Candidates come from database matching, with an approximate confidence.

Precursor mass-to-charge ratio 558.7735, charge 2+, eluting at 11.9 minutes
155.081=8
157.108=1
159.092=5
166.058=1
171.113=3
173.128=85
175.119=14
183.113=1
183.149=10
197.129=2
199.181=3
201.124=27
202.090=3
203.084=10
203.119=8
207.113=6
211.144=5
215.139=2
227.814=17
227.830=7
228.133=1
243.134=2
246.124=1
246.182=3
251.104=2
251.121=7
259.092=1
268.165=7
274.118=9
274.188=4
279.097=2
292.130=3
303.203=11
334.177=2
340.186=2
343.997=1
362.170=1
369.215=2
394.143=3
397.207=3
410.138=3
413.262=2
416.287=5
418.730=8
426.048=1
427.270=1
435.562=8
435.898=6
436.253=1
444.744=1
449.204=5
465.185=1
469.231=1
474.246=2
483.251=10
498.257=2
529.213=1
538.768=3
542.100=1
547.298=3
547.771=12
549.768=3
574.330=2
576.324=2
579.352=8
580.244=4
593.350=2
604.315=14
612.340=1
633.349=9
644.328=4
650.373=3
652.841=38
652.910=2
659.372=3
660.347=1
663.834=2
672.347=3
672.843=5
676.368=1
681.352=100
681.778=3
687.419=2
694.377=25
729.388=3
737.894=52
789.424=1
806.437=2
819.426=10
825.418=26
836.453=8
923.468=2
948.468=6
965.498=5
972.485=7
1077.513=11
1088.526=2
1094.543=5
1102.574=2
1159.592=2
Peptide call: GSFMDYIGVK
ID confidence: fairly high, 90%
Mods: none; Chemical formula: C51H77N11O15S; Theoretical neutral mass: 1115.5321 Da; Share of listed intensity explained: 13%; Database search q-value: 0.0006
Identified fragments: 246.182 [y2+], 274.118 [b3-H2O+], 292.130 [b3+], 303.203 [y3+], 416.287 [y4+], 549.768 [precursor-H2O++], 579.352 [y5+], 676.368 [y6-H2O+], 694.377 [y6+], 825.418 [y7+], 972.485 [y8+]

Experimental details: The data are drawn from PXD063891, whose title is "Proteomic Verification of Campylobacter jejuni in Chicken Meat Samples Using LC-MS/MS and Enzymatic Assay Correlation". Recorded for this sample: material: bacterial colonies isolated from retail chicken meat; medium: selective agar, microaerobic, 37 °C; extract: whole-cell lysate, in-gel trypsin digest. Proteins were digested with trypsin. Spectrometer: Orbitrap Exploris 240.